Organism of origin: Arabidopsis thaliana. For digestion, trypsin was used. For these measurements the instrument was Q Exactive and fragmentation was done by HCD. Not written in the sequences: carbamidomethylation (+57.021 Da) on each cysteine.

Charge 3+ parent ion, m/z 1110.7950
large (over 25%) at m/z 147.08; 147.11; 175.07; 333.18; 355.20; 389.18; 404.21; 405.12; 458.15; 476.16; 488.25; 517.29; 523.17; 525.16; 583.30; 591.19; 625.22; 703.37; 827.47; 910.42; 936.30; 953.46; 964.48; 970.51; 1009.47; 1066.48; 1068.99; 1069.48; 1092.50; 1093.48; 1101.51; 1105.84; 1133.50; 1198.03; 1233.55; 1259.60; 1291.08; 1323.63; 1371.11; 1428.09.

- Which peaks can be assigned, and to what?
  147.11: y1, 333.18: y3, 404.21: y4, 517.29: y5, 703.37: y6, 1066.48: y9, 1323.63: y12, 953.46: y17^2, 1068.99: y19^2, 1198.03: y21^2, 1233.55: y22^2, 1428.09: y25^2, 175.07: b2, 405.12: b4, 476.16: b5, 591.19: b6, 936.30: b9, 458.15: b5-18, 147.08: a2, 355.20: internal PEK

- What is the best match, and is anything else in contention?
  SSDDADCNAEECAPEKEVGTVSM[+15.9949]EWLAGEK
Estimated probability: 0.95
Other contenders: none

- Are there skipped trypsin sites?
  1 missed: after K16.

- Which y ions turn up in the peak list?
  y1, y3, y4, y5, y6, y9, y12, y17, y19, y21, y22 and y25.